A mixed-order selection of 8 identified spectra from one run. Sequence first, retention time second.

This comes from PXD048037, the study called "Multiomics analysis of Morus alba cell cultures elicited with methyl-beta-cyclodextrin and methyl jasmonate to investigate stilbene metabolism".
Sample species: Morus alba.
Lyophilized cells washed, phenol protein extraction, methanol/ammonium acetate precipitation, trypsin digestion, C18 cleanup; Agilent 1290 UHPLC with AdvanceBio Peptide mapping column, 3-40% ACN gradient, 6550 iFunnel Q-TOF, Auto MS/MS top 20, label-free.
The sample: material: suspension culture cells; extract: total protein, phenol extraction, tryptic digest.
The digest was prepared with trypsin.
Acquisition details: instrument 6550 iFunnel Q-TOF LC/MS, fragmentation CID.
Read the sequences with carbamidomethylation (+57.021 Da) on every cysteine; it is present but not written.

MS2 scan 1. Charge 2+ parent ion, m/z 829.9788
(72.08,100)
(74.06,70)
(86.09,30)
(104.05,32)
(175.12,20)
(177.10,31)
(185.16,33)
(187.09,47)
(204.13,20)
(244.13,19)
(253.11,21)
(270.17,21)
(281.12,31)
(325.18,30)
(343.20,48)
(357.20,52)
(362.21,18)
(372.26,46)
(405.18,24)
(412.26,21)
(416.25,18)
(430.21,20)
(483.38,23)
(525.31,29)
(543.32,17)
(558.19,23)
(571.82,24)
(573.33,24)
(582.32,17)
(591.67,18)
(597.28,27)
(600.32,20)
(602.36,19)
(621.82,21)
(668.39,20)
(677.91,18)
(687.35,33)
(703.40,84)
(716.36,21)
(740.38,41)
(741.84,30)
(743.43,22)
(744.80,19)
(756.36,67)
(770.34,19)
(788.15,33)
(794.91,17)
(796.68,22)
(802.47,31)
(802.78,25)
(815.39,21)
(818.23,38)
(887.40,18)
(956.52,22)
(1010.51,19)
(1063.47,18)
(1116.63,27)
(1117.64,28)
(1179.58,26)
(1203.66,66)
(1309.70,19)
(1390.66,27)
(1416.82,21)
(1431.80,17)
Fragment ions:
- 72.08: imm V
- 86.09: imm L/I
- 175.12: y1
- 244.13: b3
- 325.18: b4-18
- 343.20: b4
- 525.31: b6-18
- 543.32: b6
- 582.32: b7-18
- 602.36: y5
- 703.40: y6
- 802.47: y7
- 956.52: b11
- 1116.63: y11
- 1117.64: y11 M+1
- 1203.66: y12
Putative peptide: GVSVLSGSGIVTNVTLR
Match probability: 99%
RT: 70.0 min

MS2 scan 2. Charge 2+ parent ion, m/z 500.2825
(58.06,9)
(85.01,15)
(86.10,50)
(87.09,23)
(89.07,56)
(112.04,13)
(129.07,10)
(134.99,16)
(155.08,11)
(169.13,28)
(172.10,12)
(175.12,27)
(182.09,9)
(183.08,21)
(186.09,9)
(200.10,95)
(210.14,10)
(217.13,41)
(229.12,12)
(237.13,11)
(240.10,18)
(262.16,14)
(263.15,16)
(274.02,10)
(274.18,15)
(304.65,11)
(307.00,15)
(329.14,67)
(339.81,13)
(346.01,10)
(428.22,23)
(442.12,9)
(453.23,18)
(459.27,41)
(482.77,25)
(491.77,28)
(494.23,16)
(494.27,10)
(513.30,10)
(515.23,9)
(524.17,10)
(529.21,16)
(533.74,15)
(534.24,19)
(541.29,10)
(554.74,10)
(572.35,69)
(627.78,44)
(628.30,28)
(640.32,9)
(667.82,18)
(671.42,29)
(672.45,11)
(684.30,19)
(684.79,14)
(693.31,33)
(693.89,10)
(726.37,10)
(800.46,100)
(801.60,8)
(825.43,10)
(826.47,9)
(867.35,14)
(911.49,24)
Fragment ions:
- 86.10: imm L/I
- 183.08: b2-17
- 200.10: b2
- 329.14: b3
- 428.22: b4
- 459.27: y4
- 491.77: precursor-17^2
- 513.30: a5
- 541.29: b5
- 572.35: y5
- 671.42: y6
- 726.37: b7
- 800.46: y7
- 825.43: b8
- 911.49: y8-17
Putative peptide: AQEVLGQVR
Match probability: 99%
RT: 26.4 min

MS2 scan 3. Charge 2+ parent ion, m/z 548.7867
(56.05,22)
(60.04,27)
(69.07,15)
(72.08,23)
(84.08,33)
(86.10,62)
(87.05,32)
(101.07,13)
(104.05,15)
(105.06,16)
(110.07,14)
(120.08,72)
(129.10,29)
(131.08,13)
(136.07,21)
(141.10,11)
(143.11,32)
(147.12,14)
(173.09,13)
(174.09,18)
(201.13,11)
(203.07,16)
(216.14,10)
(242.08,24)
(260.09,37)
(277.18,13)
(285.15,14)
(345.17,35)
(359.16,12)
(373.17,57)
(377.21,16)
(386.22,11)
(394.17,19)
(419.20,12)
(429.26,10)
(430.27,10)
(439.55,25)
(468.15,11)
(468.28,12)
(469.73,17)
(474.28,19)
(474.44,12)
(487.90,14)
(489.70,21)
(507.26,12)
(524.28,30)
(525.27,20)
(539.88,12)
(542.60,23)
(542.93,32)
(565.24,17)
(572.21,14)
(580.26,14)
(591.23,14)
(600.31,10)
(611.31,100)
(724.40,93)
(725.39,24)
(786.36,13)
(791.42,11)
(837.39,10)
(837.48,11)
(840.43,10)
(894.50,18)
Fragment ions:
- 60.04: imm S
- 86.10: imm L/I
- 120.08: imm F
- 203.07: b2
- 242.08: b3-18
- 260.09: b3
- 345.17: a4
- 373.17: b4
- 377.21: y3
- 507.26: y4-17
- 524.28: y4
- 611.31: y5
- 724.40: y6
- 837.48: y7
- 894.50: y8
Putative peptide: DSGIISFTTR
Match probability: 99%
RT: 50.5 min

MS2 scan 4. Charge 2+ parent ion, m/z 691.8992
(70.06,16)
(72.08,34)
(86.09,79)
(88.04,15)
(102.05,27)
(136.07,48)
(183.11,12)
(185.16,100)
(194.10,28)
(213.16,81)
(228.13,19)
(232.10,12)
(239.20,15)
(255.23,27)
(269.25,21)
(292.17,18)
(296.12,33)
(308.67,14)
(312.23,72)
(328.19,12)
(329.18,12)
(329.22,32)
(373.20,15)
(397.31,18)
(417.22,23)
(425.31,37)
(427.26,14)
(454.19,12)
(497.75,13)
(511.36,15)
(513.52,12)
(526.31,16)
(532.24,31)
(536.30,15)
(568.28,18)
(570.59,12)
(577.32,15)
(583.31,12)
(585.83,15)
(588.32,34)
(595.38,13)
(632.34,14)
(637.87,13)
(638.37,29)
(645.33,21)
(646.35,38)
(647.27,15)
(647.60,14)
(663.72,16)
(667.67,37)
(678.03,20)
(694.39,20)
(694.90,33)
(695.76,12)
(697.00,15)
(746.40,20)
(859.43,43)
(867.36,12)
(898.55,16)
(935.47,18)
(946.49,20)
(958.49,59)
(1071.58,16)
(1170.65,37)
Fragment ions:
- 72.08: imm V
- 86.09: imm L/I
- 88.04: imm D
- 185.16: a2
- 213.16: b2
- 312.23: b3
- 397.31: a4
- 417.22: y3
- 425.31: b4
- 427.26: int(VIVD)
- 536.30: y9^2
- 577.32: y10-17^2
- 585.83: y10^2
- 645.33: y5
- 859.43: y7
- 958.49: y8
- 1071.58: y9
- 1170.65: y10
Putative peptide: LVVIVDVIDQNR
Match probability: 90%
RT: 71.8 min

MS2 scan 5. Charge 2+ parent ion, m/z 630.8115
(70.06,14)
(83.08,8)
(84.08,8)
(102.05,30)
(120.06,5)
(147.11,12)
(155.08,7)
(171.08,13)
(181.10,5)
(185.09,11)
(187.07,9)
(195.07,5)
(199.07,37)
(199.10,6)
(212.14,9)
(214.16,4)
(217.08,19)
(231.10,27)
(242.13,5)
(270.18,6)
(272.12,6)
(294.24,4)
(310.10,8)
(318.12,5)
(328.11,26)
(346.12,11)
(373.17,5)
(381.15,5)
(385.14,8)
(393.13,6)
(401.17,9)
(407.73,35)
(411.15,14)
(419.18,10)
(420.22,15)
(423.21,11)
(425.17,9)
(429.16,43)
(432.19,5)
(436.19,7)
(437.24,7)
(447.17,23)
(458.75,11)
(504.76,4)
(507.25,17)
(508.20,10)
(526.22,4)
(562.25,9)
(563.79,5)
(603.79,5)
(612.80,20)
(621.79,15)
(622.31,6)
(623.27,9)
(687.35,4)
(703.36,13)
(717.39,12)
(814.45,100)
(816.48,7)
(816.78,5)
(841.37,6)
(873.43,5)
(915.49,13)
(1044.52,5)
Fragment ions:
- 70.06: imm P
- 84.08: imm K-17
- 102.05: a1
- 199.07: b2-18
- 217.08: b2
- 231.10: int(ET)
- 328.11: b3-18
- 346.12: b3
- 407.73: y7^2
- 420.22: y3
- 429.16: b4-18
- 447.17: b4
- 507.25: y4
- 526.22: b5-18
- 621.79: precursor-18^2
- 623.27: b6-18
- 717.39: y6
- 814.45: y7
- 915.49: y8
- 1044.52: y9
Putative peptide: ESETPPLSSWK
Match probability: 99%
RT: 42.7 min

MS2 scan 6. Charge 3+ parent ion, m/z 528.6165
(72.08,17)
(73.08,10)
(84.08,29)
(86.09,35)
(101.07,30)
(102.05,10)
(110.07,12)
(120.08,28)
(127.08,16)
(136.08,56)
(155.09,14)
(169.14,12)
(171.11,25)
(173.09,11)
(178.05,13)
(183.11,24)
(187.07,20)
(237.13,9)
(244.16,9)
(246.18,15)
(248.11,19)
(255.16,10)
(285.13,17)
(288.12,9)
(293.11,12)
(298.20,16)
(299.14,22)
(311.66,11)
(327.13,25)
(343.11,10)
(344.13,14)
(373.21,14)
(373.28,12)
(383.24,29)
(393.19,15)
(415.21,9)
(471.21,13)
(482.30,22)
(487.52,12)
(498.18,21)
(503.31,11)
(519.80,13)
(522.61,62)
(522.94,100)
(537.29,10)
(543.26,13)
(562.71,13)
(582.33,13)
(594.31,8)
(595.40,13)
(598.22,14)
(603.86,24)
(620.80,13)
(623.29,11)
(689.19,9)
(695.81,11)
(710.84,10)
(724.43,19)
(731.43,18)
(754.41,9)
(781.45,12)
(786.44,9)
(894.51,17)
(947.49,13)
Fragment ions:
- 72.08: imm V
- 84.08: imm K-17
- 86.09: imm L/I
- 101.07: a1
- 110.07: imm H
- 120.08: imm F
- 136.08: imm Y
- 246.18: y2
- 285.13: int(FH)
- 298.20: y5^2
- 311.66: b5-18^2
- 383.24: y3
- 393.19: b6-18^2
- 482.30: y4
- 522.61: precursor-18^3
- 522.94: precursor-17^3
- 543.26: b9-17^2
- 595.40: y5
- 623.29: b5-17
- 710.84: b12-17^2
- 724.43: y6
- 781.45: y7
Putative peptide: QVFHQYGELVHVK
Match probability: 98%
RT: 42.4 min

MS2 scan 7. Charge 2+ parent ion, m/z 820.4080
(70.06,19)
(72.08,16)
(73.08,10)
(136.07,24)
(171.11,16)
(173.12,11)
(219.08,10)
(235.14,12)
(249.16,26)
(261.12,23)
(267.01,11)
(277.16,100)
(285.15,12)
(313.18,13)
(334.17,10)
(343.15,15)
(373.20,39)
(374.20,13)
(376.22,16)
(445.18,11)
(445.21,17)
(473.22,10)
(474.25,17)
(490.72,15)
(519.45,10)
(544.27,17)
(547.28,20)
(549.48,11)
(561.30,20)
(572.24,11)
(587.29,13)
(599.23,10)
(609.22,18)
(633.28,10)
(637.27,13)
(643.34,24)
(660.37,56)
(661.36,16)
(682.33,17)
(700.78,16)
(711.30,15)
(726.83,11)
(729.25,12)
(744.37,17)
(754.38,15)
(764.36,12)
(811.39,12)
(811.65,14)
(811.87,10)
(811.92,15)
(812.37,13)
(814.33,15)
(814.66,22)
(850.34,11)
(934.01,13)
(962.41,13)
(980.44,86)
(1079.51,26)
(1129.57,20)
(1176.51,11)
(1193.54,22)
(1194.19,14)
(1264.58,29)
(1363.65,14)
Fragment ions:
- 70.06: imm P
- 72.08: imm V
- 136.07: imm Y
- 171.11: int(VA)
- 249.16: a2
- 277.16: b2
- 285.15: int(VAN)
- 373.20: y3
- 376.22: b3
- 474.25: y4
- 490.72: y8^2
- 544.27: b5-17
- 561.30: b5
- 587.29: y5-18
- 643.34: b6-17
- 660.37: b6
- 682.33: y12^2
- 811.39: precursor-18^2
- 962.41: y8-18
- 980.44: y8
- 1079.51: y9
- 1176.51: y10-17
- 1193.54: y10
- 1264.58: y11
- 1363.65: y12
Putative peptide: IYVANVPYDMTPEK
Match probability: 99%
RT: 57.6 min

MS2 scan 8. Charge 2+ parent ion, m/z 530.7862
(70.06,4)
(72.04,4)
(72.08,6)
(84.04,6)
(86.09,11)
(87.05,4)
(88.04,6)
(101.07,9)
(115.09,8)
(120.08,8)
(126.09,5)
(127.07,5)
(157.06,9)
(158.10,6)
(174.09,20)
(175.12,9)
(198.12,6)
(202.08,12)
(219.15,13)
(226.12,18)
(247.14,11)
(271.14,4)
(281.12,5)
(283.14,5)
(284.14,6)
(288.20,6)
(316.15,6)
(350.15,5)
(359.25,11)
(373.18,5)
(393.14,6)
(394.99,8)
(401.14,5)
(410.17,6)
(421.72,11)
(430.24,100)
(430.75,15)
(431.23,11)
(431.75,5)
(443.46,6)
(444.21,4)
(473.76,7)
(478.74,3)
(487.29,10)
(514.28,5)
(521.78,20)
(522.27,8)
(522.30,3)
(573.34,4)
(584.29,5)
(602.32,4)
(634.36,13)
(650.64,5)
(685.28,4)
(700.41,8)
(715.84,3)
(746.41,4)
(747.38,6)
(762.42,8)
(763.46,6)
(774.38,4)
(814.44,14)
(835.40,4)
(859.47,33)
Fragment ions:
- 70.06: imm P
- 86.09: imm L/I
- 87.05: a1
- 101.07: imm Q
- 120.08: imm F
- 174.09: a2
- 175.12: y1
- 198.12: int(PQ-28)
- 202.08: b2
- 226.12: int(PQ)
- 271.14: a3
- 281.12: b3-18
- 288.20: y2
- 359.25: y3
- 373.18: int(PQF)
- 410.17: b4-17
- 421.72: y7-17^2
- 430.24: y7^2
- 473.76: y8^2
- 487.29: y4
- 521.78: precursor-18^2
- 522.27: precursor-17^2
- 634.36: y5
- 685.28: b6-17
- 762.42: y6
- 859.47: y7
Putative peptide: NSPQFQALR
Match probability: 90%
RT: 33.0 min